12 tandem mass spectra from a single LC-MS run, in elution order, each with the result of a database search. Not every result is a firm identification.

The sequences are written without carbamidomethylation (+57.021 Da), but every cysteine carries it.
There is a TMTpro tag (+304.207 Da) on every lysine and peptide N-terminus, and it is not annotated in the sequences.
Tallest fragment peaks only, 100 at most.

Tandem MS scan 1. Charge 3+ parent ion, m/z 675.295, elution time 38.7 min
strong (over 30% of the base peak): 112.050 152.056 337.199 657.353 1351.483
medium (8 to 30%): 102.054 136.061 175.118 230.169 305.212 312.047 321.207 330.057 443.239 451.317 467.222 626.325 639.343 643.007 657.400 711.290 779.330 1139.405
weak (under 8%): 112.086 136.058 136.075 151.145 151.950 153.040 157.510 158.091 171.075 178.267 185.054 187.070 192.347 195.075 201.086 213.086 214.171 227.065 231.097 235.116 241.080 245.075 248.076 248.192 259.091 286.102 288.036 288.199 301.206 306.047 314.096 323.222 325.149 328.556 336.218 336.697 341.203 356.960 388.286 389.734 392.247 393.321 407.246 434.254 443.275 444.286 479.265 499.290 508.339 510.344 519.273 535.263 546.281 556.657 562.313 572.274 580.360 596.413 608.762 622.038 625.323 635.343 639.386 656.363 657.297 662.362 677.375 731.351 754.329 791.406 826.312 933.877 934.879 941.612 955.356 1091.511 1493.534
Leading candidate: RPDPDS(-18.01)DEDEDYER, probability 80%; else RPDPDSD(-18.01)EDEDYER, probability 5%
The site of the modification is ambiguous.
Peak annotations (best match): 337.20 -> b3++ | 1351.48 -> y11+ | 1139.41 -> y9+ | 443.24 -> b5++ | 467.22 -> y3+ | 175.12 -> y1+ | 779.33 -> b11++ | 102.05 -> immonium E | 305.21 -> intact tag | 711.29 -> y5+ | 955.36 -> y7+ | 657.30 -> b9++ | 136.08 -> immonium Y | 826.31 -> y6+ | 158.09 -> y1-NH3+ | 535.26 -> b7++ | 656.36 -> b3-NH3+ | 314.10 -> internal S(-18.01)DE | 112.09 -> immonium R-NH3

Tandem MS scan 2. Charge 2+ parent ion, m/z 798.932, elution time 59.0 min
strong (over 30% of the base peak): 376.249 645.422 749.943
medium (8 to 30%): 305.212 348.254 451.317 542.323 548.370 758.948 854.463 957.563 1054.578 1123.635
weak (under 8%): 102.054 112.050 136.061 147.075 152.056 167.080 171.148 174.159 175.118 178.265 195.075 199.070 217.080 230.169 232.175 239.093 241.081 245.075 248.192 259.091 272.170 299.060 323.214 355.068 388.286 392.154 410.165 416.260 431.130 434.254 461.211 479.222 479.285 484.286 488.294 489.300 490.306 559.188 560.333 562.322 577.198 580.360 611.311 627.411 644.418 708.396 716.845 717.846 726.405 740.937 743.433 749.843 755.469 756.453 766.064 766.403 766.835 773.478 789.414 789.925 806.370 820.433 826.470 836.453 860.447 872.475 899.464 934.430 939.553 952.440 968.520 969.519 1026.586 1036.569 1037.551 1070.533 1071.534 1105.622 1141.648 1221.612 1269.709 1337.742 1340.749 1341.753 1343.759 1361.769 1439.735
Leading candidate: APS(+79.97)PSQPPK, probability 99%
Modified residues: phosphorylation on S3
Peak annotations: 645.42 -> y3+ | 376.25 -> b1+ | 749.94 -> parent-H3PO4++ | 542.32 -> b3-H3PO4+ | 451.32 -> y1+ | 1123.64 -> y8-H3PO4+ | 957.56 -> y6+ | 548.37 -> y2+ | 854.46 -> b6-H3PO4+ | 348.25 -> a1+ | 305.21 -> intact tag | 562.32 -> y8-H3PO4++ | 934.43 -> b6-H2O+ | 756.45 -> y4-NH3+ | 952.44 -> b6+ | 1221.61 -> y8+ | 627.41 -> y3-H2O+ | 755.47 -> y4-H2O+ | 789.93 -> parent-H2O++ | 611.31 -> y8++ | 939.55 -> y6-H2O+ | 773.48 -> y4+ | 806.37 -> b5-H2O+ | 1026.59 -> y7-H3PO4+ | 726.41 -> b5-H3PO4+ | 479.29 -> y6++ | 577.20 -> internal PS(+79.97)PSQ

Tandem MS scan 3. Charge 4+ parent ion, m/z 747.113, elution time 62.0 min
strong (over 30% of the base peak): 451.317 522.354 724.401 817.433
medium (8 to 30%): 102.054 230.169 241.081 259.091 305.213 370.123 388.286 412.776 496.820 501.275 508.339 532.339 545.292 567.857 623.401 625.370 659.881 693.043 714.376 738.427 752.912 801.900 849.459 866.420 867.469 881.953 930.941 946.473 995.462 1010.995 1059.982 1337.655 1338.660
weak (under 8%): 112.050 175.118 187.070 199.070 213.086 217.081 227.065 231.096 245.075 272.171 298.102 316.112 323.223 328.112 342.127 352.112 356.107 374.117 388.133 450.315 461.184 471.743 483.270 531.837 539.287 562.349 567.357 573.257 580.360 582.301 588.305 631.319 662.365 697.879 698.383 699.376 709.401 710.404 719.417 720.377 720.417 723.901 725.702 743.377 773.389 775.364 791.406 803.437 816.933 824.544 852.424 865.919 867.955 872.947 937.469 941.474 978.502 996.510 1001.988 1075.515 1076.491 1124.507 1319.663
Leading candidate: SKPAAADS(+79.97)EGEEEEEDTAK, probability 99%
Modified residues: phosphorylation on S8
Peak annotations: 451.32 -> y1+ | 522.35 -> y2+ | 817.43 -> b11-H3PO4++ | 724.40 -> b9-H3PO4++ | 567.86 -> b6++ | 532.34 -> b5++ | 881.95 -> b12-H3PO4++ | 738.43 -> y4+ | 623.40 -> y3+ | 866.42 -> b11++ | 259.09 -> internal EE | 241.08 -> internal EE-H2O | 752.91 -> b10-H3PO4++ | 625.37 -> b7++ | 946.47 -> b13-H3PO4++ | 102.05 -> immonium E | 496.82 -> b4++ | 930.94 -> b12++ | 995.46 -> b13++ | 412.78 -> b2++ | 867.47 -> y5+ | 1011.00 -> b14-H3PO4++ | 659.88 -> b8-H3PO4++ | 1059.98 -> b14++ | 305.21 -> intact tag | 801.90 -> b10++ | 370.12 -> internal EEE-H2O | 849.46 -> y5-H2O+ | 720.42 -> y4-H2O+ | 356.11 -> internal EED-H2O | 217.08 -> internal DT | 773.39 -> b9++ | 231.10 -> internal EE-CO | 824.54 -> b2+ | 1075.52 -> b15-H3PO4++ | 199.07 -> internal DT-H2O | 374.12 -> internal EED | 245.08 -> internal ED | 227.07 -> internal ED-H2O | 187.07 -> internal AD | 996.51 -> y6+ | 978.50 -> y6-H2O+ | 1124.51 -> b15++ | 388.13 -> internal EEE | 298.10 -> internal EGE-H2O | 316.11 -> internal EGE

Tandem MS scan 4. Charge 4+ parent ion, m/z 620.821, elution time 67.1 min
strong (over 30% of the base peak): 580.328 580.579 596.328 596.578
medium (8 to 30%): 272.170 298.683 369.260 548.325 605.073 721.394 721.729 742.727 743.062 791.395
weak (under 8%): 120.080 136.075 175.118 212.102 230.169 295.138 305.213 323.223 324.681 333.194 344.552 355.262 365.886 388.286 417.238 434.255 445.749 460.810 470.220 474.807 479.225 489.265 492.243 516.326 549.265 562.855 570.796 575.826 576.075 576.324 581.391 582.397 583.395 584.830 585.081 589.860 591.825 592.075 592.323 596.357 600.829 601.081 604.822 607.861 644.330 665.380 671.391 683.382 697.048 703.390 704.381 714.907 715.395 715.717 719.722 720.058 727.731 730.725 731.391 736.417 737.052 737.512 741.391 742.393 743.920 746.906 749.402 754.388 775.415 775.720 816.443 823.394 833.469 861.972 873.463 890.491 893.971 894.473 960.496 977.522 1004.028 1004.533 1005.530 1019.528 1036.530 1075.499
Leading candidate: KPNM(+15.99)FYSGPAS(+79.97)PARPR, probability 98%
Modified residues: oxidation on M4 and phosphorylation on S11
Peak annotations: 596.58 -> parent-H3PO4++++ 13C | 596.33 -> parent-H3PO4++++ | 298.68 -> y5++ | 369.26 -> b1++ | 272.17 -> y2+ | 605.07 -> parent-CH4SO++++ 13C | 548.33 -> b4++ | 474.81 -> b3++ | 417.24 -> y8-H3PO4++ | 823.39 -> y15-H3PO4++ | 604.82 -> parent-CH4SO++++ | 737.51 -> b1+ | 489.27 -> y10-H3PO4++ | 894.47 -> b11-H3PO4++ 13C | 775.42 -> b8++ | 445.75 -> y9-H3PO4++ | 136.08 -> immonium Y | 977.52 -> y10-H3PO4+ | 893.97 -> b11-H3PO4++ | 120.08 -> immonium F | 305.21 -> intact tag | 833.47 -> y8-H3PO4+ | 175.12 -> y1+ | 890.49 -> y9-H3PO4+ | 746.91 -> b7++ | 596.36 -> y5+ | 333.19 -> y6-H3PO4++ | 703.39 -> b6++ | 644.33 -> y12-H3PO4++ | 570.80 -> y11-H3PO4++ | 1075.50 -> y10+ | 665.38 -> y6-H3PO4+ | 736.42 -> y7-H3PO4+

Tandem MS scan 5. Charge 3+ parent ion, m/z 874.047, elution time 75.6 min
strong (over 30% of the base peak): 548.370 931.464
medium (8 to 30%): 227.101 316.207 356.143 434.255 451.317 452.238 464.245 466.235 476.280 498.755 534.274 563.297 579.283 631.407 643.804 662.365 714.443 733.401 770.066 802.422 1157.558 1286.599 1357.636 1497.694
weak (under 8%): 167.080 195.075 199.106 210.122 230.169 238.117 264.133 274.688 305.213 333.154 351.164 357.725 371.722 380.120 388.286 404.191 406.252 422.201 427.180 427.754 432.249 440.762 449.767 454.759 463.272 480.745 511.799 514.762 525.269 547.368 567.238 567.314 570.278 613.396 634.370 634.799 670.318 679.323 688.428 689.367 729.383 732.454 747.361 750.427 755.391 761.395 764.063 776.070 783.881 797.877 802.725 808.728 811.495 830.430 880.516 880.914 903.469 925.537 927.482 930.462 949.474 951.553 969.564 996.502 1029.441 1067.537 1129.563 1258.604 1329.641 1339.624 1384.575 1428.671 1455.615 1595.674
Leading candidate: EEVAS(+79.97)EPEEAAS(+79.97)PTT(+79.97)PK, probability 99%
Modified residues: phosphorylation on S5, phosphorylation on S12 and phosphorylation on T15
Peak annotations: 548.37 -> y2+ | 931.46 -> b6-H3PO4+ | 662.37 -> b3+ | 631.41 -> y3-H3PO4+ | 733.40 -> b4+ | 1286.60 -> b9-H3PO4+ | 1357.64 -> b10-H3PO4+ | 356.14 -> internal EPE | 563.30 -> b2+ | 464.25 -> y5++ | 802.42 -> b5-H3PO4+ | 316.21 -> y3-H3PO4++ | 451.32 -> y1+ | 1157.56 -> b8-H3PO4+ | 534.27 -> y7-H3PO4++ | 227.10 -> internal EP | 498.76 -> y6-H3PO4++ | 434.26 -> b1+ | 274.69 -> y2++ | 427.18 -> internal PEEA | 1428.67 -> b11-H3PO4+ | 380.12 -> internal PTT(+79.97) | 927.48 -> y5+ | 199.11 -> internal PT | 1067.54 -> y7-H3PO4+ | 1029.44 -> b6+ | 305.21 -> intact tag | 747.36 -> y11-H3PO4++ | 830.43 -> y4+ | 732.45 -> y4-H3PO4+ | 634.37 -> a3+ | 996.50 -> y6-H3PO4+ | 1384.58 -> b9+ | 1455.62 -> b10+ | 1595.67 -> b12-H3PO4+ | 729.38 -> y3+

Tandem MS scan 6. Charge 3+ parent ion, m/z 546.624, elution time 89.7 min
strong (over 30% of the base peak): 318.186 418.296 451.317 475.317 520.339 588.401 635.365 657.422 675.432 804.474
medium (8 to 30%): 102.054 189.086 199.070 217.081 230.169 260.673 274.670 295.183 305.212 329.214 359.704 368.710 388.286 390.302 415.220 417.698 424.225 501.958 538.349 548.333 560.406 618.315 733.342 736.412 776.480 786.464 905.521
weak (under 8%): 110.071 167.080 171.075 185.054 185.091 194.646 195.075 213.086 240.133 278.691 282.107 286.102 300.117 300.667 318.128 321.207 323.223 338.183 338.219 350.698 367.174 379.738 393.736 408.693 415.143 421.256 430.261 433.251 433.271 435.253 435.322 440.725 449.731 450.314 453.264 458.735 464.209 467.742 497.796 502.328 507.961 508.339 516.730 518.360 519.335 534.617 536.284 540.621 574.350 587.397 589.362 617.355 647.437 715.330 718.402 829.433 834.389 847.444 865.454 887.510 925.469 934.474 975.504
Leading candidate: LGLSETDS(+79.97)K, probability 99%
Modified residues: phosphorylation on S8
Peak annotations: 588.40 -> b3+ | 635.37 -> y3-H3PO4+ | 475.32 -> b2+ | 675.43 -> b4+ | 804.47 -> b5+ | 520.34 -> y2-H3PO4+ | 318.19 -> y3-H3PO4++ | 418.30 -> b1+ | 451.32 -> y1+ | 657.42 -> b4-H2O+ | 736.41 -> y4-H3PO4+ | 618.32 -> y2+ | 560.41 -> a3+ | 217.08 -> internal SE | 368.71 -> y4-H3PO4++ | 305.21 -> intact tag | 260.67 -> y2-H3PO4++ | 102.05 -> immonium E | 199.07 -> internal SE-H2O | 417.70 -> y4++ | 786.46 -> b5-H2O+ | 776.48 -> a5+ | 390.30 -> a1+ | 733.34 -> y3+ | 189.09 -> internal SE-CO | 905.52 -> b6+ | 300.12 -> internal SET-H2O | 647.44 -> a4+ | 834.39 -> y4+ | 540.62 -> parent-H2O+++ | 367.17 -> y3++ | 408.69 -> y4-H2O++ | 865.45 -> y5-H3PO4+ | 715.33 -> y3-H2O+ | 516.73 -> y6-H2O++ | 887.51 -> b6-H2O+ | 318.13 -> internal SET

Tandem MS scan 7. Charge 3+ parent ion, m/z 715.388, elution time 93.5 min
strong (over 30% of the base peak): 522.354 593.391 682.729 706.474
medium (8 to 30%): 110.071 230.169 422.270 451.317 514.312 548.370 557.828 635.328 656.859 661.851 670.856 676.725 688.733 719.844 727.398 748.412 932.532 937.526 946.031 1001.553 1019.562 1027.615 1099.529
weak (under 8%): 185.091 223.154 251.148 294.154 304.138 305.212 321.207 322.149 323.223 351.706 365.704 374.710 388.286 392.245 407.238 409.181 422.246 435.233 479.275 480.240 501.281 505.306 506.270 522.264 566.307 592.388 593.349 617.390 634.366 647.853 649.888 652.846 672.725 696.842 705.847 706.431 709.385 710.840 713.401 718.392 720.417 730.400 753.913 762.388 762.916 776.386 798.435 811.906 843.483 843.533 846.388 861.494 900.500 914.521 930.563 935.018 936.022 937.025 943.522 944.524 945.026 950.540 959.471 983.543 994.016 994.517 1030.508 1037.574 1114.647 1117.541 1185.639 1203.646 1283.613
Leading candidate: SSSS(+79.97)LLASPSHIAAK, probability 95%; else SSS(+79.97)SLLASPSHIAAK, probability 5%
The site of the modification is ambiguous.
Modified residues: phosphorylation on S4
Peak annotations (best match): 593.39 -> y3+ | 682.73 -> parent-H3PO4+++ | 706.47 -> y4+ | 522.35 -> y2+ | 451.32 -> y1+ | 748.41 -> b5-H3PO4+ | 110.07 -> immonium H | 514.31 -> y7++ | 670.86 -> b11-H3PO4++ | 1019.56 -> b8-H3PO4+ | 422.27 -> y5++ | 1027.62 -> y7+ | 1099.53 -> b8-H2O+ | 727.40 -> b12-H3PO4++ | 635.33 -> b4-H3PO4+ | 557.83 -> y8++ | 932.53 -> b7-H3PO4+ | 719.84 -> b11++ | 959.47 -> b6+ | 861.49 -> b6-H3PO4+ | 322.15 -> internal PSH | 762.92 -> b13-H3PO4++ | 1030.51 -> b7+ | 710.84 -> b11-H2O++ | 930.56 -> y6+ | 305.21 -> intact tag | 1203.65 -> b10-H3PO4+ | 843.53 -> y5+ | 709.39 -> parent-H2O+++ | 1114.65 -> y8+ | 593.35 -> y9++ | 776.39 -> b12++ | 435.23 -> internal PSHI | 223.15 -> internal HI-CO | 1283.61 -> b10-H2O+ | 251.15 -> internal HI | 846.39 -> b5+ | 392.25 -> b1+ | 304.14 -> internal PSH-H2O | 479.28 -> b2+ | 566.31 -> b3+ | 811.91 -> b13++ | 798.44 -> b14-H3PO4++ | 706.43 -> y11++ | 506.27 -> internal PSHIA | 185.09 -> internal SP | 409.18 -> internal SPSH | 505.31 -> y7-H2O++ | 1117.54 -> b8+ | 649.89 -> y10++

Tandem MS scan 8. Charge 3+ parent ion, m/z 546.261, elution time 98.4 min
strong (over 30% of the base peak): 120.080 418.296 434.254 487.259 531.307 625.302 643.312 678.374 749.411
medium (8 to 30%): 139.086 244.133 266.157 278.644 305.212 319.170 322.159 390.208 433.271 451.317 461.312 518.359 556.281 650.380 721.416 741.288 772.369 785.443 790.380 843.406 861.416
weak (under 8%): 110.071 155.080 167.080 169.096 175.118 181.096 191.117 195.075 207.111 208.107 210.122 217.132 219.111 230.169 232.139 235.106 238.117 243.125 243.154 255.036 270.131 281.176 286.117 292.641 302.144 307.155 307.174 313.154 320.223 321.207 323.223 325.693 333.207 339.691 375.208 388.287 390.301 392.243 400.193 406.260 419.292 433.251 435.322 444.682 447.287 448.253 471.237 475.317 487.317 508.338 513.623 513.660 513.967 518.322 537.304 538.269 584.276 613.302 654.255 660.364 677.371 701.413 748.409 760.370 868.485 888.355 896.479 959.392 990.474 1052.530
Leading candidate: EPFAFSS(+79.97)PASGR, probability 99%
Modified residues: phosphorylation on S7
Peak annotations: 120.08 -> immonium F | 749.41 -> b4+ | 434.25 -> b1+ | 678.37 -> b3+ | 487.26 -> y5+ | 531.31 -> b2+ | 643.31 -> y7-H3PO4+ | 322.16 -> y7-H3PO4++ | 556.28 -> y6-H3PO4+ | 278.64 -> y6-H3PO4++ | 390.21 -> y4+ | 244.13 -> y5++ | 790.38 -> y8-H3PO4+ | 721.42 -> a4+ | 650.38 -> a3+ | 319.17 -> y3+ | 305.21 -> intact tag | 741.29 -> y7+ | 861.42 -> y9-H3PO4+ | 888.36 -> y8+ | 896.48 -> b5+ | 175.12 -> y1+ | 191.12 -> internal FA-CO | 406.26 -> a1+ | 232.14 -> y2+ | 219.11 -> internal FA | 959.39 -> y9+ | 207.11 -> internal FS-CO | 654.26 -> y6+ | 302.14 -> y3-NH3+ | 1052.53 -> b7-H3PO4+ | 444.68 -> y8++ | 868.49 -> a5+ | 235.11 -> internal FS | 169.10 -> internal PA | 255.04 -> internal SS(+79.97) | 660.36 -> b3-H2O+

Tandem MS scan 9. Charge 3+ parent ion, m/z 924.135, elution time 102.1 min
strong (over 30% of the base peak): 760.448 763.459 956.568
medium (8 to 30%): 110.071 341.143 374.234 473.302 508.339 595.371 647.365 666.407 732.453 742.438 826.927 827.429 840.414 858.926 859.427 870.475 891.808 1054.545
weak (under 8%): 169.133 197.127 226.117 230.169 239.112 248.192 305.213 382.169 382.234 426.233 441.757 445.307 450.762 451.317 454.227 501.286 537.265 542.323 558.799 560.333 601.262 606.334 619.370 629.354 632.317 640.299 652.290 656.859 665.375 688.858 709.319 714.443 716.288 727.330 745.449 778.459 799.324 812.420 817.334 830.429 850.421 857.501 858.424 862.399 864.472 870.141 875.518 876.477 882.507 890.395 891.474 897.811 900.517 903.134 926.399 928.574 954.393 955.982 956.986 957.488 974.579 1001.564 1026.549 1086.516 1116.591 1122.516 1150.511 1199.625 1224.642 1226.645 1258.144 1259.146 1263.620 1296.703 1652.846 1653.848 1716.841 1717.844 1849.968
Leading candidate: S(+79.97)VSSIPVPQDIM(+15.99)DTHPASGK, probability 95%
Modified residues: phosphorylation on S1 and oxidation on M12
Peak annotations: 763.46 -> y5+ | 760.45 -> b5-H3PO4+ | 956.57 -> b7-H3PO4+ | 840.41 -> b5-H2O+ | 859.43 -> y13++ 13C | 595.37 -> y3+ | 858.93 -> y13++ | 827.43 -> y13-CH4SO++ 13C | 341.14 -> internal PQD | 647.37 -> b4-H3PO4+ | 473.30 -> b2-H3PO4+ | 826.93 -> y13-CH4SO++ | 110.07 -> immonium H | 666.41 -> y4+ | 1054.55 -> b7+ | 508.34 -> y2+ | 957.49 -> y15++ 13C | 900.52 -> y6+ | 454.23 -> internal PQDI | 1001.56 -> y7+ | 1653.85 -> y13-CH4SO+ 13C | 716.29 -> internal PQDIM(+15.99)D | 891.47 -> parent-H3PO4+++ | 305.21 -> intact tag | 451.32 -> y1+ | 382.23 -> y5++ | 956.99 -> y15++ | 727.33 -> b4-H2O+ | 441.76 -> y6-H2O++ | 858.42 -> b5+ | 1652.85 -> y13-CH4SO+ | 239.11 -> internal TH | 640.30 -> b3-H2O+ | 226.12 -> internal PQ | 560.33 -> b3-H3PO4+ | 450.76 -> y6++ | 1116.59 -> y8+ | 1717.84 -> y13+ 13C | 537.27 -> internal PVPQD | 1199.63 -> y9-CH4SO+ | 1296.70 -> b10-H3PO4+ | 169.13 -> internal PV-CO | 857.50 -> b6-H3PO4+ | 882.51 -> y6-H2O+ | 656.86 -> y10-CH4SO++ | 688.86 -> y10++ | 745.45 -> y5-H2O+ | 1716.84 -> y13+ | 601.26 -> internal PQDIM(+15.99) | 501.29 -> y7++ | 830.43 -> a5+ | 632.32 -> y9++ | 1026.55 -> a7+ | 197.13 -> internal PV | 558.80 -> y8++ | 1263.62 -> y9+

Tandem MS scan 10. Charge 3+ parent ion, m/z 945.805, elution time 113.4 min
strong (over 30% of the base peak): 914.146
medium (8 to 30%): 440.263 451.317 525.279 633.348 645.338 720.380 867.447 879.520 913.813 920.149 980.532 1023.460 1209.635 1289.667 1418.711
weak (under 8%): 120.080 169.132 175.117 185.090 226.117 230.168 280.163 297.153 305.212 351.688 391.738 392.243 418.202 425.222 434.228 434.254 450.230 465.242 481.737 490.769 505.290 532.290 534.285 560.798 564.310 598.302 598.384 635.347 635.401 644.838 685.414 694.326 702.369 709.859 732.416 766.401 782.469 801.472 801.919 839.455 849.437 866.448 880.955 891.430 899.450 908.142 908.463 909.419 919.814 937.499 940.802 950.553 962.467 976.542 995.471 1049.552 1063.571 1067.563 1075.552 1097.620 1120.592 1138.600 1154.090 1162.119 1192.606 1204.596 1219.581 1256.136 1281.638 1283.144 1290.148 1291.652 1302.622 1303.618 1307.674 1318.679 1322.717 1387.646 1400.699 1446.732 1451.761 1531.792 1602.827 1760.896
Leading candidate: CVACNNPVTPSLS(+79.97)TAPPSFK, probability 35%; else CVACNNPVT(+79.97)PSLSTAPPSFK, probability 25%; else CVACNNPVTPS(+79.97)LSTAPPSFK, probability 25%; else CVACNNPVTPSLST(+79.97)APPSFK, probability 15%
The site of the modification is ambiguous.
Peak annotations (best match): 879.52 -> y5+ | 1418.71 -> y10+ | 440.26 -> y5++ | 1023.46 -> b6+ | 451.32 -> y1+ | 1303.62 -> b9-H2O+ 13C | 120.08 -> immonium F | 1302.62 -> b9-H2O+ | 782.47 -> y4+ | 305.21 -> intact tag | 635.35 -> b3+ | 391.74 -> y4++ | 709.86 -> y10++ | 849.44 -> y13-H2O++ | 1400.70 -> y10-H2O+ | 598.38 -> y2+ | 1219.58 -> b8+ | 564.31 -> b2+ | 685.41 -> y3+ | 950.55 -> y6+ | 465.24 -> b1+ | 909.42 -> b5+ | 995.47 -> a6+

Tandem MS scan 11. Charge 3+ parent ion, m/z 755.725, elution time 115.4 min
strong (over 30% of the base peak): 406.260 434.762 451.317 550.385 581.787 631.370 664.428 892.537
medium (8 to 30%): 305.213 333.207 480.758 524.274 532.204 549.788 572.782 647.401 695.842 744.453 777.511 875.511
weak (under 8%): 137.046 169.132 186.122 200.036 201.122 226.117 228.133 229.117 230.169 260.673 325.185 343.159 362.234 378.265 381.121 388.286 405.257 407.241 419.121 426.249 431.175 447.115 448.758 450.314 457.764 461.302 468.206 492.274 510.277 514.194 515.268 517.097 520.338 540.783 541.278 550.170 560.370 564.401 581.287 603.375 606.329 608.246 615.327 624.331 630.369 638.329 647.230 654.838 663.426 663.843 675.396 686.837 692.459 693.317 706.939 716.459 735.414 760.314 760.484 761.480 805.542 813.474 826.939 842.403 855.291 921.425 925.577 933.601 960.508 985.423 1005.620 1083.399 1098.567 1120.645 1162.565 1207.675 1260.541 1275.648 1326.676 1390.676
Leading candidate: TPQIS(+79.97)M(+15.99)SDIDLNVK, probability 99%
Modified residues: phosphorylation on S5 and oxidation on M6
Peak annotations: 451.32 -> y1+ | 406.26 -> b1+ | 631.37 -> b3+ | 664.43 -> y3+ | 550.39 -> y2+ | 892.54 -> y5+ | 744.45 -> b4+ | 777.51 -> y4+ | 647.40 -> y3-NH3+ | 305.21 -> intact tag | 875.51 -> y5-NH3+ | 1162.57 -> b8-H3PO4+ | 813.47 -> b5-H3PO4+ | 960.51 -> b6-H3PO4+ | 603.38 -> a3+ | 1005.62 -> y6+ | 201.12 -> internal DI-CO | 716.46 -> a4+ | 229.12 -> internal DI | 1390.68 -> b10-H3PO4+ | 760.48 -> y4-NH3+ | 1260.54 -> b8+ | 343.16 -> internal DLN | 226.12 -> internal PQ | 378.27 -> a1+ | 431.18 -> internal SDID | 228.13 -> internal LN | 1120.65 -> y7+ | 1275.65 -> b9-H3PO4+ | 517.10 -> internal S(+79.97)M(+15.99)SD | 1207.68 -> y8+

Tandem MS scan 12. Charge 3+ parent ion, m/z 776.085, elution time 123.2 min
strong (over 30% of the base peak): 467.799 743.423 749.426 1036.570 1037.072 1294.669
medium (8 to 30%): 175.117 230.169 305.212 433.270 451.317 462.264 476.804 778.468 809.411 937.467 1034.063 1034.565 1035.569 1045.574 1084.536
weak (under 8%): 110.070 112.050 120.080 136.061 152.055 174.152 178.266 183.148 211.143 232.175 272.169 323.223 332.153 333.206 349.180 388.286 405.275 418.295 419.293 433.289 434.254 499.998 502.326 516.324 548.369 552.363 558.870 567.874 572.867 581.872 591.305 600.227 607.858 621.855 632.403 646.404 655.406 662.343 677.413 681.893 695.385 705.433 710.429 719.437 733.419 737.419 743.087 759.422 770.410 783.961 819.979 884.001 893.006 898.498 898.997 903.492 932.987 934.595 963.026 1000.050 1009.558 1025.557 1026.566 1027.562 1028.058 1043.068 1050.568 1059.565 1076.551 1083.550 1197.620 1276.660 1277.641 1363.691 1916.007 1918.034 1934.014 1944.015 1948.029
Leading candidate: QKS(+79.97)PLFQFAEISSR, probability 99%
Modified residues: phosphorylation on S3
Peak annotations: 743.42 -> parent-H3PO4+++ | 467.80 -> b3-H3PO4++ | 1294.67 -> y11+ | 1084.54 -> y9+ | 462.26 -> y4+ | 809.41 -> y7+ | 937.47 -> y8+ | 175.12 -> y1+ | 305.21 -> intact tag | 433.27 -> b1+ | 572.87 -> b5-H3PO4++ | 710.43 -> b7-H3PO4++ | 662.34 -> y6+ | 349.18 -> y3+ | 120.08 -> immonium F | 1363.69 -> y12-H3PO4+ | 621.86 -> b5++ | 770.41 -> parent-NH3+++ | 899.00 -> y13-H3PO4++ 13C | 332.15 -> y3-NH3+ | 433.29 -> b2++ | 516.32 -> b4-H3PO4++ | 759.42 -> b7++ | 591.31 -> y5+ | 405.28 -> a1+ | 884.00 -> b10-H3PO4++ | 783.96 -> b8-H3PO4++ | 211.14 -> internal PL | 934.60 -> b3-H3PO4+ | 1276.66 -> y11-H2O+ | 898.50 -> y13-H3PO4++ | 646.40 -> b6-H3PO4++ | 695.39 -> b6++ | 1277.64 -> y11-NH3+ | 932.99 -> b10++ | 183.15 -> internal PL-CO | 1197.62 -> y10+

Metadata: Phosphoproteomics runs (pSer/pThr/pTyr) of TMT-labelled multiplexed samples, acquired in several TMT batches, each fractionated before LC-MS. The sample: fraction: 1. The protein sample was treated with trypsin for digestion. Fragmentation mode: HCD.